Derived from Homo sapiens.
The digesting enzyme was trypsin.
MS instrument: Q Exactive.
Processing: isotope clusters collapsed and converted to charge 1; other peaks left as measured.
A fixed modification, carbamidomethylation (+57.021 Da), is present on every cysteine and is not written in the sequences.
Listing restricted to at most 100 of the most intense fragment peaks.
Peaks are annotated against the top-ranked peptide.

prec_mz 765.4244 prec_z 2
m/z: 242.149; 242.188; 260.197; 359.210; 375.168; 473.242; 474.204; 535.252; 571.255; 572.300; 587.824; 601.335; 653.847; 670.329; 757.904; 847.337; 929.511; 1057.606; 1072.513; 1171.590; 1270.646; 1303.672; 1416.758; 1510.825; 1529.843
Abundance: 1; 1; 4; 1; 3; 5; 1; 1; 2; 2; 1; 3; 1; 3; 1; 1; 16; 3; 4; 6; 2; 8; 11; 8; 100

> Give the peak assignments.
260.197 y2+, 375.168 int(MDK), 473.242 b4+, 474.204 int(EMNV), 571.255 int(PEMNV), 601.335 b5+, 929.511 y8+, 1057.606 y9+, 1072.513 b9+, 1171.590 b10+, 1270.646 b11+, 1303.672 y11+, 1416.758 y12+, 1529.843 p+

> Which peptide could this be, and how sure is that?
1. ILMDKPEMNVVLK (0.99)

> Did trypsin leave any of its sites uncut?
The peptide contains none.

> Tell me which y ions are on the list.
y2, y8, y9, y11 and y12.

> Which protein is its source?
Puromycin-sensitive aminopeptidase (NPEPPS, P55786), residues 559 to 571.

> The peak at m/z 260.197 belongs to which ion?
The m/z 260.197 peak is y2+, meaning the last 2 residues (LK), charge 1+.